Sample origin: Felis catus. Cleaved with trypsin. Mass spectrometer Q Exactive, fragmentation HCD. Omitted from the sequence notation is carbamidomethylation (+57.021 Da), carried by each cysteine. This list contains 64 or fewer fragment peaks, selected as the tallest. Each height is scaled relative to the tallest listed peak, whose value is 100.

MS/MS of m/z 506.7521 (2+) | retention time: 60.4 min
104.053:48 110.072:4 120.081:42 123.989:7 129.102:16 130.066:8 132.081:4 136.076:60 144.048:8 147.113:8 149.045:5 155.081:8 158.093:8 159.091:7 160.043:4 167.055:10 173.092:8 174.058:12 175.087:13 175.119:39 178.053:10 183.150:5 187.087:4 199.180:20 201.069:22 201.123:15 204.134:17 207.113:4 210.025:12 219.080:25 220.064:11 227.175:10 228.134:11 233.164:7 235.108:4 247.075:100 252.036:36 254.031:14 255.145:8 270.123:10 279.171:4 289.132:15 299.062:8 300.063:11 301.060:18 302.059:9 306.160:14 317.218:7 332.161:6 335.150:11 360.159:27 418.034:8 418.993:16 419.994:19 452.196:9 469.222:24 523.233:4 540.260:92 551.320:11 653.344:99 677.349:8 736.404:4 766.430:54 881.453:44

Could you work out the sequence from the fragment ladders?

The precursor sits at m/z 506.7521 with charge 2+, so the neutral mass is 1011.490 Da.

Stepping through the y ions from the C-terminus, beginning from water plus a proton (19.018):
y1 175.119: +156.101 = R
y2 306.160: +131.041 = M
y3 469.222: +163.062 = Y
y4 540.260: +71.038 = A
y5 653.344: +113.084 = L/I
y6 766.430: +113.086 = L/I
y7 881.453: +115.023 = D
Taking the last y ion from MH+ leaves 131.04 = M

b-ion series, N-terminus onward, starting at 1.007 (a proton):
b2 247.075: +246.068 = a gap consistent with D + M
b3 360.159: +113.084 = L/I

Matched to MDILAYMR, 1011.488 Da calc. The mass differences alone cannot distinguish L from I.

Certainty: very strong
Fragment annotation: immonium M = 104.053, immonium Y = 136.076, y1-NH3 = 158.093, y1 = 175.119, internal IL-CO = 199.180, internal AY-CO = 207.113, a2 = 219.080, internal IL = 227.175, internal AY = 235.108, b2 = 247.075, y2-NH3 = 289.132, y2 = 306.160, a3 = 332.161, b3 = 360.159, y3-NH3 = 452.196, y3 = 469.222, y4-NH3 = 523.233, y4 = 540.260, y5 = 653.344, y6 = 766.430, y7 = 881.453